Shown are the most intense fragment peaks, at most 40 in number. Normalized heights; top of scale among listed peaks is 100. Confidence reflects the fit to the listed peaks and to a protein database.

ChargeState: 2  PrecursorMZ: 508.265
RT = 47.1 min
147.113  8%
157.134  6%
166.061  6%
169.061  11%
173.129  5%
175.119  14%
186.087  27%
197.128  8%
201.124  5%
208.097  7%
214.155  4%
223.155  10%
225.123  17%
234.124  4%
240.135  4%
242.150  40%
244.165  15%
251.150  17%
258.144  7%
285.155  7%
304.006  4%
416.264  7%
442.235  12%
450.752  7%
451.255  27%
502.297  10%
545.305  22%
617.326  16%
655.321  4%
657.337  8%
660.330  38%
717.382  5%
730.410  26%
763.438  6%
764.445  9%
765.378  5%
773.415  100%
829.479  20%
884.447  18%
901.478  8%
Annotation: 147.113 [y1 +K], 765.378 [y6], 251.150 [b2 +HL], 240.135 [b4++ +LD], 258.144 [y2-NH3], 223.155 [a2]
Suggested sequence: HLLDFDQK (high, 90%)
Chemical formula: C46H70N12O14
Calculated mass: 1014.5134 Da
Bonds covered: 3 of 7
From protein: DNA-dependent activator of IFN-regulatory factor (ZBP1, A0A2H4GTG0)
Taxon: Bos taurus
Measured neutral mass: 1014.515 Da
Order not shown by the fragments: H1-L2, L3-D4, F5-Q7
Looks chimeric with: LQIDEQLR (2+), giving 175.119 [y1], 242.150 [b2], 416.264 [y3], 545.305 [y4], 660.330 [y5], 773.415 [y6], 901.478 [y7]

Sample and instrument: This sample is of Bos taurus origin. Sample details: material: testes parenchyma. The protease used was trypsin. Recorded with HCD fragmentation (instrument: Q Exactive).